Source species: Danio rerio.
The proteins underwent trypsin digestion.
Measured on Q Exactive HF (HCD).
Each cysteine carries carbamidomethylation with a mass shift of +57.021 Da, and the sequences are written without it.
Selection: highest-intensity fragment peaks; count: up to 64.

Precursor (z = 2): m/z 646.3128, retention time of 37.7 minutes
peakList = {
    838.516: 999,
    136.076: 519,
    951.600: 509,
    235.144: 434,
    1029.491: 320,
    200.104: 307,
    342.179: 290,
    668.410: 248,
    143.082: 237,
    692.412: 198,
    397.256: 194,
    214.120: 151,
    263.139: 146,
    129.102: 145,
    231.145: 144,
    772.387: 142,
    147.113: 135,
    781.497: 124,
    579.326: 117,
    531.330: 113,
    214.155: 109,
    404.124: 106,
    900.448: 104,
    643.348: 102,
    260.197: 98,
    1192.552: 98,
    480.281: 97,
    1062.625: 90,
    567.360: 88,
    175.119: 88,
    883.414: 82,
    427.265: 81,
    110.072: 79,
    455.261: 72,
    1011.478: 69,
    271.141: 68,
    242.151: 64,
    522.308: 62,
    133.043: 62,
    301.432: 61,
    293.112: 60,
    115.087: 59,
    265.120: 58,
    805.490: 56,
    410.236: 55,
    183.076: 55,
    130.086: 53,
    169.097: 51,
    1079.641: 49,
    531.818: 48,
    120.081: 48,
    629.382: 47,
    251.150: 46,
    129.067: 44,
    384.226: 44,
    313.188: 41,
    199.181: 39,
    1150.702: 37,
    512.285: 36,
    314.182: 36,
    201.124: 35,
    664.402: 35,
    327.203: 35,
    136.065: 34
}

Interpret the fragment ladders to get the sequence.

Neutral mass 1290.611 Da (precursor m/z 646.3128, 2+).

y series from the C-terminal end, starting value H2O + H+ (19.018):
y1 147.113: +128.095 = K
y2 260.197: +113.084 = L/I
y4 480.281: +220.084 = possibly G + Y
y5 643.348: +163.067 = Y
y6 772.387: +129.039 = E
y7 900.448: +128.061 = Q
y8 1029.491: +129.043 = E
y9 1192.552: +163.061 = Y
The whole peptide (MH+) lies 99.07 above the last y ion, matching V

Result: VYEQEY{220.084}LK, incomplete where a mass is shown. I and L are not distinguished.

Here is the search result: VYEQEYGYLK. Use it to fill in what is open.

- GY: calculated 220.085, observed 220.084
The whole peptide comes to 1290.613 Da, against 1290.611 measured.

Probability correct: 99%
Labelled peaks: 147.11 [y1], 260.20 [y2], 480.28 [y4], 643.35 [y5], 772.39 [y6], 900.45 [y7], 1029.49 [y8], 1192.55 [y9], 263.14 [b2], 129.10 [y1-H2O], 130.09 [y1-NH3], 883.41 [y7-NH3], 1011.48 [y8-H2O], 235.14 [a2], 136.08 [imm. Y]
Likely co-fragmented peptide: AAAQIGITAVHIK (2+), giving 143.08 [b2], 214.12 [b3], 342.18 [b4], 397.26 [y3], 455.26 [b5], 512.29 [b6], 567.36 [y5], 668.41 [y6], 781.50 [y7], 838.52 [y8], 951.60 [y9], 1150.70 [y11]